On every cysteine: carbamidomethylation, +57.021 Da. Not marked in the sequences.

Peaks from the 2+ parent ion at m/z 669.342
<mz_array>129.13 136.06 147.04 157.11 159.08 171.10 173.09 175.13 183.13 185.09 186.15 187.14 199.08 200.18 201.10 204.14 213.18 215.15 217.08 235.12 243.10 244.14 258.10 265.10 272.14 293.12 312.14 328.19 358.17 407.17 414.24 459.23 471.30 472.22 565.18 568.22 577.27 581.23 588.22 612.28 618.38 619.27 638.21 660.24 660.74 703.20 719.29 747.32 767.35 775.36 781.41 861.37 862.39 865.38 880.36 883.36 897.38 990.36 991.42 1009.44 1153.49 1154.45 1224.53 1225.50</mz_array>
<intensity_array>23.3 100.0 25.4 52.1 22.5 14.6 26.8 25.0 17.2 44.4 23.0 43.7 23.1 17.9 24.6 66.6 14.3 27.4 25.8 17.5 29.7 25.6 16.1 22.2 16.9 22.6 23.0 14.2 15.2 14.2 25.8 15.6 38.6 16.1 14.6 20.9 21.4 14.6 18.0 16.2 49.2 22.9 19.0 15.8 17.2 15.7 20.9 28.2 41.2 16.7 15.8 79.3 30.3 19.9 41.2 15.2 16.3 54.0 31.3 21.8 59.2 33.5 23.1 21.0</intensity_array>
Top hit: LAYENEFGPIGK (secure, 99%)
Mods: none
Molecular formula: C62H92N14O19
Theoretical neutral mass: 1336.6663 Da
Bond coverage: 10 of 11
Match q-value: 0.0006
Precursor neutral mass: 1336.669 Da
Order not fixed by the main ion series: P9-I10
Fragment annotation: 147.04 y1 | 204.14 y2 | 414.24 y4 | 471.30 y5 | 618.38 y6 | 747.32 y7 | 861.37 y8 | 990.36 y9 | 1153.49 y10 | 577.27 y10²⁺ | 1224.53 y11 | 185.09 b2 | 129.13 y1-H2O | 459.23 b4-H2O | 703.20 b6-NH3 | 157.11 a2 | 660.24 precursor-H2O²⁺ | 136.06 imm. Y | 472.22 y5 iso1 | 619.27 y6 iso1 | 862.39 y8 iso1 | 991.42 y9 iso1 | 1154.45 y10 iso1 | 1225.50 y11 iso1

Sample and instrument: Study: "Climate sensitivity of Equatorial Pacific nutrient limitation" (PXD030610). Recorded for this sample: organism: marine plankton community; material: filtered near-surface seawater particles. Proteolysis: trypsin. The mass spectrometer was Orbitrap Fusion. MS2 resolution: low (0.5 m/z tolerance).